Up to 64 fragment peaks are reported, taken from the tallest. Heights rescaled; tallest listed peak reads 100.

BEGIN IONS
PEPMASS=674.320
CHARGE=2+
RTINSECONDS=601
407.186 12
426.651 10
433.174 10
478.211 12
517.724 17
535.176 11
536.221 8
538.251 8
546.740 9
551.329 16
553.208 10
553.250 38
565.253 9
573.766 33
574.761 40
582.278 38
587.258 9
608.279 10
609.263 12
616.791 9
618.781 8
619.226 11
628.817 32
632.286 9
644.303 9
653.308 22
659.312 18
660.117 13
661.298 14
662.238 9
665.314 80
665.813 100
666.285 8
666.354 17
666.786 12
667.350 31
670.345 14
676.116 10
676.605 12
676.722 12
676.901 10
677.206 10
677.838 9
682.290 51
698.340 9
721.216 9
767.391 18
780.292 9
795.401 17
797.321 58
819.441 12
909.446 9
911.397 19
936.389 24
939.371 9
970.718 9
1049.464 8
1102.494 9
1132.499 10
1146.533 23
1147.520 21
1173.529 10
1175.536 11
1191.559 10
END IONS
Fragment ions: [(553.250, "y4"), (682.290, "y5"), (797.321, "y6"), (582.278, "y9^2+"), (551.329, "b5"), (666.354, "b6"), (795.401, "b7"), (478.211, "b8^2+"), (1102.494, "b9"), (1173.529, "b10"), (587.258, "b10^2+"), (536.221, "y4-NH3"), (780.292, "y6-NH3"), (936.389, "y7-NH3"), (1049.464, "y8-NH3"), (1146.533, "y9-NH3"), (573.766, "y9-NH3^2+"), (616.791, "y10-H2O^2+"), (665.314, "p-H2O^2+"), (665.813, "p-NH3^2+")]
Matches:
#1 PSPIRDEC(cam)FAR	0.99
Modifications: carbamidomethylation on C8
Chemical formula: C57H90N18O18S
Bond coverage: 7 of 10
Order not shown by the fragments: P1-S2, P3-R5

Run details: The sample: organism: Macaca fascicularis; material: sperm. Protein cleavage by trypsin. Instrument for these spectra: timsTOF Pro.